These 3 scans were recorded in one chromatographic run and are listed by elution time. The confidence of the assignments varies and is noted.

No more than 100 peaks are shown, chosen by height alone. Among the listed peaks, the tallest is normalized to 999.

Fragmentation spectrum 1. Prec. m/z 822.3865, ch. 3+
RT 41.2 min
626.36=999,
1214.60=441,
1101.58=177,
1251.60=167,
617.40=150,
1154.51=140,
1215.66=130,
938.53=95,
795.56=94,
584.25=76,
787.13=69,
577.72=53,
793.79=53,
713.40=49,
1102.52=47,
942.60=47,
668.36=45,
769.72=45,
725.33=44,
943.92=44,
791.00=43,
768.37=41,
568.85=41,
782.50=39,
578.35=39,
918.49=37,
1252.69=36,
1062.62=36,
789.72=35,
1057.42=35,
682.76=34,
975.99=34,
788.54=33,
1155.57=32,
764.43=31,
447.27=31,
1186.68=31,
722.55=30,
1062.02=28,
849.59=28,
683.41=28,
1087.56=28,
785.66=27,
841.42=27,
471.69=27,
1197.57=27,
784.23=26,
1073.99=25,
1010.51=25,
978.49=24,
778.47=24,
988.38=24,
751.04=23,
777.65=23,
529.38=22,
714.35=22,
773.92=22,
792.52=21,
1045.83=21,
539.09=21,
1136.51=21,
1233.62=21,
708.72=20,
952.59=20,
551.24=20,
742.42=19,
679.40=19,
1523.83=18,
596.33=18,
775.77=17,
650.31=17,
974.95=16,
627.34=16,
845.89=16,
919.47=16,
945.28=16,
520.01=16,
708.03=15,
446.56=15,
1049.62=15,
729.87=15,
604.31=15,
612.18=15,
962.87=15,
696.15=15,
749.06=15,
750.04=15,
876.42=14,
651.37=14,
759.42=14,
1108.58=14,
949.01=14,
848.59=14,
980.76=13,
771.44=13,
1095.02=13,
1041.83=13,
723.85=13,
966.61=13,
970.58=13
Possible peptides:
  (+27.99)-SVQSSNHGIYLPPDTQEHAGSGR [more likely than not]
  S(+27.99)VQSSNHGIYLPPDTQEHAGSGR [less likely]
Measured neutral mass: 2464.138 Da
Assignments (top candidate): 447.27 y5 | 584.25 y6 | 713.40 y7 | 841.42 y8 | 942.60 y9 | 1057.42 y10 | 1154.51 y11 | 577.72 y11++ | 1251.60 y12 | 626.36 y12++ | 849.59 y16++ | 1062.02 y20++ | 768.37 b7 | 938.53 b9 | 1101.58 b10 | 1214.60 b11 | 1073.99 b20++ | 1233.62 y12-H2O | 617.40 y12-H2O++ | 1197.57 b11-NH3 | 714.35 y7 13C | 1102.52 b10 13C | 1155.57 y11 13C | 1215.66 b11 13C | 1252.69 y12 13C

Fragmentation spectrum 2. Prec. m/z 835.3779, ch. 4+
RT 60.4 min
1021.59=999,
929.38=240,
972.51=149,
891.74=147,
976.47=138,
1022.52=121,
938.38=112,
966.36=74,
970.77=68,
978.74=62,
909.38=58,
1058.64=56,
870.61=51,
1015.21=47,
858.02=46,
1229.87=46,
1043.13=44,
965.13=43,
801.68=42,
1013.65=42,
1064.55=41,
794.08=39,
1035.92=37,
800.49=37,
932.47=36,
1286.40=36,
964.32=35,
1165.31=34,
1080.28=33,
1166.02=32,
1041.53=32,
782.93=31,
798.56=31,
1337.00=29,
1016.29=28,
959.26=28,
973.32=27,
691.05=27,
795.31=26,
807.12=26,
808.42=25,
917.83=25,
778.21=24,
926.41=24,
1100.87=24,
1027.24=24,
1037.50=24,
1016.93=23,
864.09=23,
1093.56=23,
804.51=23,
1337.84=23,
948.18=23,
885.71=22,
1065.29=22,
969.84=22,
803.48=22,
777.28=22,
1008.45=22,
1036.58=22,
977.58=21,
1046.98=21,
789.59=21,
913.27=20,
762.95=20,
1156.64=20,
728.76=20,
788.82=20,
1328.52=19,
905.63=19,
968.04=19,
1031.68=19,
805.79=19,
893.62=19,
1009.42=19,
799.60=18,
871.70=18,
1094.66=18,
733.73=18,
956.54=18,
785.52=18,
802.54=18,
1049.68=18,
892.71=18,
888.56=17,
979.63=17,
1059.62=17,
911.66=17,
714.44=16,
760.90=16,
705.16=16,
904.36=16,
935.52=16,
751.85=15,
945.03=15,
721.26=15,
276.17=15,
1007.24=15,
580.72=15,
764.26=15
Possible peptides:
  FQFELTLEEEDSEGPEKEGEGHSYFSSTK picked at isotope +2 [almost certain]
Elemental formula: C146H210N34O56 | Intensity explained: 40% | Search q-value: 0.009 | Taxon: Mus musculus | Measured neutral mass: 3337.482 Da (M+2 peak)
Assignments: 870.61 y16++ | 1035.92 y19++ | 891.74 y24+++ | 929.38 y25+++ | 1021.59 y27+++ | 1008.45 b8 | 938.38 y8-H2O | 972.51 b25+++ or y26+++

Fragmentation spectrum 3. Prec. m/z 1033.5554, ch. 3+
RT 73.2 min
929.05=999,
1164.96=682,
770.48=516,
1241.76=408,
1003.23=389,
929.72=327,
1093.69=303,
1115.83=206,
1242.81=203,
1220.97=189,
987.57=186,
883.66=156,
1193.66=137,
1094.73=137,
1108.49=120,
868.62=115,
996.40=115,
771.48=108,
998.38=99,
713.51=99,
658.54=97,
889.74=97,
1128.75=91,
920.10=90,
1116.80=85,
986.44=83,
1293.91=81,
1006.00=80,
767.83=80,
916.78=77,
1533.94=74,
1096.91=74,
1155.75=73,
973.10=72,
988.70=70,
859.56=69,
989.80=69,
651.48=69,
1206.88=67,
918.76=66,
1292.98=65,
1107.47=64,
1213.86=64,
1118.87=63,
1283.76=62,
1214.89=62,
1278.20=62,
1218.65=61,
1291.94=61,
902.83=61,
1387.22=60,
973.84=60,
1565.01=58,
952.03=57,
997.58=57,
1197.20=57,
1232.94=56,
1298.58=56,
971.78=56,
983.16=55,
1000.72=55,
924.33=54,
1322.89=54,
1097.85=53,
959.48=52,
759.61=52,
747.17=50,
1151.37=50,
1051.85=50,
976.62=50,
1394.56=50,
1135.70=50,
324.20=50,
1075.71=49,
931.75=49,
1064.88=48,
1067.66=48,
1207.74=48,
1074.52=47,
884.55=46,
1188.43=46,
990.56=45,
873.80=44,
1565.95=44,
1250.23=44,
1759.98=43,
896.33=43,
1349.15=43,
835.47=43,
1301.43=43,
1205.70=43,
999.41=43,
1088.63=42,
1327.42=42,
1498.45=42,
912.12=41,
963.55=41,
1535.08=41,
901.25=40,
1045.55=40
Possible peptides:
  SGRPFLPLFPEPPEPDDLPLLGPEQLAR picked at isotope +1 [highly likely]
Elemental formula: C144H221N35O41 | Intensity explained: 52% | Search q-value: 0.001 | Taxon: Mus musculus | Measured neutral mass: 3097.644 Da (M+1 peak)
Assignments: 713.51 y6 | 770.48 y7 | 883.66 y8 | 1093.69 y10 | 1206.88 y11 | 1533.94 y14 | 1759.98 y16 | 929.05 y17++ | 1115.83 y20++ | 1220.97 y22++ | 658.54 b6 | 868.62 b8 | 1565.01 b14 | 1003.23 b18++ | 1108.49 b20++ | 1164.96 b21++ | 1075.71 y10-H2O | 920.10 y17-H2O++ | 998.38 y27-H2O+++ | 987.57 a9 | 1241.76 b11 or b23++ | 771.48 y7 13C | 884.55 y8 13C | 1207.74 y11 13C | 1535.08 y14 13C | 1565.95 b14 13C

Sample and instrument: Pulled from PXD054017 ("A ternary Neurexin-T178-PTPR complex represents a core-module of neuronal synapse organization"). The study's record names Mus musculus and Rattus norvegicus. The sample: material: brain membrane fraction; treatment: affinity purification with anti-CAC1E; method: Orbitrap Elite, CID top10. Digest: trypsin. Fragment ions were generated by CID. Fragments were measured at unit resolution, so match them within 0.5 m/z.